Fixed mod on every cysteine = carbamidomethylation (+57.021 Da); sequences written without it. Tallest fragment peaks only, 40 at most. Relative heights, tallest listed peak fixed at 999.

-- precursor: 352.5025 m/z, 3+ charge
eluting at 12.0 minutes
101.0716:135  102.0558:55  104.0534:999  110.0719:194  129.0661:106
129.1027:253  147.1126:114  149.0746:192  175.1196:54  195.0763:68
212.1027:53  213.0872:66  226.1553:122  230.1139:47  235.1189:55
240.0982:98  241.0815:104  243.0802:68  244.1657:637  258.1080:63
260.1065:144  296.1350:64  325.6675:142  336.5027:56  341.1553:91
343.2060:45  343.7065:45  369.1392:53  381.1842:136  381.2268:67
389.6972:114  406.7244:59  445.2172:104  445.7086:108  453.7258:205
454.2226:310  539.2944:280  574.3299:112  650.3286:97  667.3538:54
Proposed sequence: MQEQGTHPK (99%)
Mods: none; Organism: Homo sapiens; Order not shown by the fragments: M1-Q2, G5-T6
Fragment ions:
y_1	147.1126
y_2	244.1657
y_3	381.2268
y_5	539.2944
y_6	667.3538
b_2	260.1065
y_1-H2O	129.1027
y_2-H2O	226.1553
y_6-NH3	650.3286
y_6-NH3++	325.6675
y_7-H2O++	389.6972
y_8-H2O++	453.7258
y_8-NH3++	454.2226
b_2-NH3	243.0802
internal-QE-CO	230.1139
internal-HP	235.1189
internal-QE-H2O	240.0982
internal-QE	258.1080
internal-GTH	296.1350
Q immonium	101.0716
E immonium	102.0558
M immonium	104.0534
H immonium	110.0719

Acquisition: Material from Homo sapiens was analysed. Experimental condition: strain: HUVEC; material: endothelial cell lysate immunoprecipitate; treatment: untreated; time: 0 min; method: nanoLC-MS/MS Q Exactive, label-free DDA. Fragmentation = HCD.